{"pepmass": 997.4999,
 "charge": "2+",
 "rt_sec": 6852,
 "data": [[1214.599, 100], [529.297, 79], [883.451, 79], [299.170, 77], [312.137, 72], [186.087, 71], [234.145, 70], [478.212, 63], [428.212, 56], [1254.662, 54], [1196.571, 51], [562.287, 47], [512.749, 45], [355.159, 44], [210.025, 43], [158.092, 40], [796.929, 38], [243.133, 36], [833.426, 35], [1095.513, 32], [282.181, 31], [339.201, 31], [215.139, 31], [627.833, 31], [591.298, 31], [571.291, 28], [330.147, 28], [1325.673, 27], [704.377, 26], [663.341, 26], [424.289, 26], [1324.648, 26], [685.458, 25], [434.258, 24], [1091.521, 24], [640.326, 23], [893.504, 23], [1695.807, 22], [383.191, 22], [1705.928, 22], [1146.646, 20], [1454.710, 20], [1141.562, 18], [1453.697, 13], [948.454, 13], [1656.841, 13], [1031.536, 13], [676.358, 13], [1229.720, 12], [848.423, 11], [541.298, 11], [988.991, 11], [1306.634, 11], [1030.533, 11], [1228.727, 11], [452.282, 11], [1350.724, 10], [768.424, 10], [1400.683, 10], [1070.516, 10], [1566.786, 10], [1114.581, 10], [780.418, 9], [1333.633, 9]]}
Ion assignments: 234.145 y2+ +SK, 478.212 y4+ +DE, 591.298 y5+ +I, 704.377 y6+ +I, 833.426 y7+ +E, 948.454 y8+ +D, 1095.513 y9+ +F, 1196.571 y10+ +T, 1324.648 y11+ +K, 1453.697 y12+ +E, 1566.786 y13+ +L, 1695.807 y14+ +E, 848.423 y14++, 186.087 b2+ +NA, 299.170 b3+ +I, 428.212 b4+ +E, 541.298 b5+ +L, 1306.634 y11-H2O+, 780.418 b7-H2O+, 158.092 a2+, 988.991 precursor-NH3++, 1454.710 y12+ 13C
Top candidate: NAIELEKTFDEIIDESK
Estimated probability: 99%
Mods: none
Elemental formula: C87H140N20O33
Theoretical neutral mass: 1992.9892 Da
Error: -2.0 ppm
Organism: Salmo salar
Order not fixed by the main ion series: N1-A2, D14-E15, S16-K17

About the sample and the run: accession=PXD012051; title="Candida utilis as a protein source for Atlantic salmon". Origin (species): Salmo salar. Recorded for this sample: material: blood plasma. The sample was digested using trypsin. Run on Q Exactive.